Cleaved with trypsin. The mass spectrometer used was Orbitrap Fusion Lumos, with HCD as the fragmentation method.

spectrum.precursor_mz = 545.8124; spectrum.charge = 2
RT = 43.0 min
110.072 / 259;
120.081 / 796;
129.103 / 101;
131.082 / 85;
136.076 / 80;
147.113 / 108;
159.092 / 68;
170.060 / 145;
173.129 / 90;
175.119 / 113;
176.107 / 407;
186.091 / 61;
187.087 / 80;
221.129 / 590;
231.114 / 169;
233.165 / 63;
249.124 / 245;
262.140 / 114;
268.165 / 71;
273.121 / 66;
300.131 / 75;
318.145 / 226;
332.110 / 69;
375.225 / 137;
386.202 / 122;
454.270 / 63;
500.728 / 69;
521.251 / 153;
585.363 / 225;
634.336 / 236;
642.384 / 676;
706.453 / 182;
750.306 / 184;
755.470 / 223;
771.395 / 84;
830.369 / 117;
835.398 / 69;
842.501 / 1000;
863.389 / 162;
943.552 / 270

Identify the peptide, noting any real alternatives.
FTSLGPLLDK - near certain

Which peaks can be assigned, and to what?
mz,ion
120.08,immonium F
129.10,y1-H2O
147.11,y1
221.13,a2
231.11,b2-H2O
249.12,b2
262.14,y2
268.17,internal-LGP
318.15,b3-H2O
375.23,y3
585.36,y5
642.38,y6
755.47,y7
842.50,y8
943.55,y9
Looks chimeric with: RYGDEELHLC(cam)VSR [z=3] - y1 175.12, y4 521.25, y5 634.34, b6 750.31, y6 771.40, b7 863.39